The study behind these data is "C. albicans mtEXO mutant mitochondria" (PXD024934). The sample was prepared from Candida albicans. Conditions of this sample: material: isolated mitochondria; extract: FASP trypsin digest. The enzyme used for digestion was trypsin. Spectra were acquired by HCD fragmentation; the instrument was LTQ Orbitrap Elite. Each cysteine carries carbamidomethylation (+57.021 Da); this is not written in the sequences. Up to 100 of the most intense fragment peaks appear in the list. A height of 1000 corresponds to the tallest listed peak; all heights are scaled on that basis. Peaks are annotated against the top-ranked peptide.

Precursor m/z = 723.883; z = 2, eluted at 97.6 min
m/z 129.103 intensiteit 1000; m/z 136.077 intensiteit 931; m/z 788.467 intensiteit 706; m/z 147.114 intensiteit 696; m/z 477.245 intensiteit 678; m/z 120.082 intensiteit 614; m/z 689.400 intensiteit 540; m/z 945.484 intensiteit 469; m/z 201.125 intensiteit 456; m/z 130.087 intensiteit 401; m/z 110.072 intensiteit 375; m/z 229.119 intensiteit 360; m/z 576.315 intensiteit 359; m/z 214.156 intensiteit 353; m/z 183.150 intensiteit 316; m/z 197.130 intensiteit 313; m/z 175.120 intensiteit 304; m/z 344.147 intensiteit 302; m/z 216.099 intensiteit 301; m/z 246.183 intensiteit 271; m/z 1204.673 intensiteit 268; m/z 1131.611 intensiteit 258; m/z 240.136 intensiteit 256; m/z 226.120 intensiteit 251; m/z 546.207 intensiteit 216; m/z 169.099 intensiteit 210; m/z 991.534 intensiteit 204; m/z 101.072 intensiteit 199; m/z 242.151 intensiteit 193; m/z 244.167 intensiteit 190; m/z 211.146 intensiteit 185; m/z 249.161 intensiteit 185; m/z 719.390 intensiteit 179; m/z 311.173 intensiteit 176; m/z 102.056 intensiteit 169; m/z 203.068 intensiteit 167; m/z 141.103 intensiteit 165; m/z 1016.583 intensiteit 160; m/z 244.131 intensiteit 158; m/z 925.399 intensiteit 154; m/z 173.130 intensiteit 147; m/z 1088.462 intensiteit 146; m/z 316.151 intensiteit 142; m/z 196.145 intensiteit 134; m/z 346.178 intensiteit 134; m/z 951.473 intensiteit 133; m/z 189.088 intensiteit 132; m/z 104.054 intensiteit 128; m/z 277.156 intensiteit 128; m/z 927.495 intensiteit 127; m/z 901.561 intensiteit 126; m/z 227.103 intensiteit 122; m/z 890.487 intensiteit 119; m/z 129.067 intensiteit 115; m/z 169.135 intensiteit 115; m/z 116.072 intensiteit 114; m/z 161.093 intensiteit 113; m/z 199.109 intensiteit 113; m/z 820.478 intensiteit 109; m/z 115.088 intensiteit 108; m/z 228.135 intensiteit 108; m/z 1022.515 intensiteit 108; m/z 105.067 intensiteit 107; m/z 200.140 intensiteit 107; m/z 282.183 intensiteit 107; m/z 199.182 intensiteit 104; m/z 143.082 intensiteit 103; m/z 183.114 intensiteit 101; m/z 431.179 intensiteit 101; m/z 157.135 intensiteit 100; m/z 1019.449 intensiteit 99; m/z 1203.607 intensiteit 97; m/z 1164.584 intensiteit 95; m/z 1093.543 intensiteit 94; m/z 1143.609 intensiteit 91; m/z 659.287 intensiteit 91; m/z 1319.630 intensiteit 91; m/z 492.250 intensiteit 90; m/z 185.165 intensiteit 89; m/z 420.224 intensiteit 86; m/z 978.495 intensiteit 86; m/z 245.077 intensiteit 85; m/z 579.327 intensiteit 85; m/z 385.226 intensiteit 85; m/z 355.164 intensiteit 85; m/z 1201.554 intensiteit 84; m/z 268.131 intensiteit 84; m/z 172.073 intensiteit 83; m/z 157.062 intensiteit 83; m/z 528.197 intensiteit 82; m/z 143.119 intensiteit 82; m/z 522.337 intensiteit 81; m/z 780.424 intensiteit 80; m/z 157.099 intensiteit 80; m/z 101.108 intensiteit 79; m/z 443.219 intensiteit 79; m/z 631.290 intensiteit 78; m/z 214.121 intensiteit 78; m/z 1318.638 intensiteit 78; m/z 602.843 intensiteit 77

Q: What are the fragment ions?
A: 175.120 -> y1, 420.224 -> y4, 477.245 -> y5, 576.315 -> y6, 689.400 -> y7, 788.467 -> y8, 901.561 -> y9, 1016.583 -> y10, 1131.611 -> y11, 203.068 -> b2, 316.151 -> b3, 431.179 -> b4, 546.207 -> b5, 659.287 -> b6, 346.178 -> y3-NH3, 528.197 -> b5-H2O, 214.121 -> internal-VGG, 344.147 -> internal-DID, 443.219 -> internal-DDIV

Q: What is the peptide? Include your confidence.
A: SDIDDIVLVGGSTR (99%)
Probable second peptide in the scan: KDEFFEEYLVK, charge 2, m/z 723.86; its peaks: 147.114 -> y1, 244.131 -> b2, 246.183 -> y2, 780.424 -> y6, 925.399 -> b7, 927.495 -> y7, 1088.462 -> b8, 1201.554 -> b9, 1203.607 -> y9, 1318.638 -> y10